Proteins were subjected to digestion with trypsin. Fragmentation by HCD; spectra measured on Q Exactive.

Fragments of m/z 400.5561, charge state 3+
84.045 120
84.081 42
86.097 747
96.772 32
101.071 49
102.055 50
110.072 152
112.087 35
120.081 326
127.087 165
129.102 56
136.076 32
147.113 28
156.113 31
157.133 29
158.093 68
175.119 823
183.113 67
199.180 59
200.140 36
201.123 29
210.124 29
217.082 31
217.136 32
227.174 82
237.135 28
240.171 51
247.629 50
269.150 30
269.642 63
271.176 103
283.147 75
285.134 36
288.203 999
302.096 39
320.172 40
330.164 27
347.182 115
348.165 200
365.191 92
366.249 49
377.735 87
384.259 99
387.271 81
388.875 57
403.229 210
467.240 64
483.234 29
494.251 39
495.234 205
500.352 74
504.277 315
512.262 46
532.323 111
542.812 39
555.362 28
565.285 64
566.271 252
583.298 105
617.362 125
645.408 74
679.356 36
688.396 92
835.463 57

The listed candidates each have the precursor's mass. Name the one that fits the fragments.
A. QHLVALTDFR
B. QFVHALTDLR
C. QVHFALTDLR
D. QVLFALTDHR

C, namely QVHFALTDLR.

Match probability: 99%
Assignments: 84.045 imm Q-NH3 | 86.097 imm L/I | 101.071 a1 | 110.072 imm H | 112.087 imm R-NH3 | 120.081 imm F | 158.093 y1-NH3 | 175.119 y1 | 200.140 a2 | 210.124 b2-H2O | 217.082 int. TD | 237.135 int. VH | 247.629 b4-H2O++ | 271.176 y2-NH3 | 283.147 b5-H2O++ | 285.134 int. HF | 288.203 y2 | 330.164 int. LTD | 347.182 b3-H2O | 348.165 b3-NH3 | 365.191 b3 | 403.229 y3 | 494.251 b4-H2O | 495.234 b4-NH3 | 504.277 y4 | 512.262 b4 | 565.285 b5-H2O | 566.271 b5-NH3 | 583.298 b5 | 617.362 y5 | 679.356 b6-NH3 | 688.396 y6 | 835.463 y7